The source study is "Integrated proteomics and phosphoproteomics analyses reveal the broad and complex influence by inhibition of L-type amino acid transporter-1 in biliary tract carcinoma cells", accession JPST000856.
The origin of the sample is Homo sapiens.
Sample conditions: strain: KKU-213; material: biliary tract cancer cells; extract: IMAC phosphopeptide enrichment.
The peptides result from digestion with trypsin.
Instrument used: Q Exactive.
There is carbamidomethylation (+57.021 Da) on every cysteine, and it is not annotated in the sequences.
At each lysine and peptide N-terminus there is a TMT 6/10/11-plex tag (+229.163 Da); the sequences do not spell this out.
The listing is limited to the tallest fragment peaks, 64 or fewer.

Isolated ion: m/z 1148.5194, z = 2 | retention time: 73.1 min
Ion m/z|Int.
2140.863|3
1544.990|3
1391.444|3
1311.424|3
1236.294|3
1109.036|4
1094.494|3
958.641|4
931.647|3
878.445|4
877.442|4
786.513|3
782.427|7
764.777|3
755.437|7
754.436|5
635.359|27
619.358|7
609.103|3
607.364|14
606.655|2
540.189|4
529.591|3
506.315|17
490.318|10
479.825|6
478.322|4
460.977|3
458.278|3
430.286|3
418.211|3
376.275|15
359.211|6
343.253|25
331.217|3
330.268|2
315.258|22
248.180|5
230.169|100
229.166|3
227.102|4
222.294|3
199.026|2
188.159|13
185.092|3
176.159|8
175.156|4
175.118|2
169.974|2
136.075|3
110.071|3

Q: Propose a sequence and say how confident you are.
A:
  IYEFPET(+79.97)DDEEENK	99%

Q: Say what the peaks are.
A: 136.075 = immonium Y | 230.169 = cleaved tag | 315.258 = a1 | 343.253 = b1 | 376.275 = y1 | 478.322 = a2 | 490.318 = y2 | 506.315 = b2 | 607.364 = a3 | 619.358 = y3 | 635.359 = b3 | 754.436 = a4 | 782.427 = b4 | 877.442 = y5 | 878.445 = y5 M+1

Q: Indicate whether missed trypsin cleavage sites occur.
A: Missed sites: 0.

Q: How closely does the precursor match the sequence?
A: Using the theoretical m/z of 1148.5192, one obtains an error of +0.2 ppm.

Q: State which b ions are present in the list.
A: b1, b2, b3 and b4.

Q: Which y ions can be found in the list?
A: y1, y2, y3 and y5.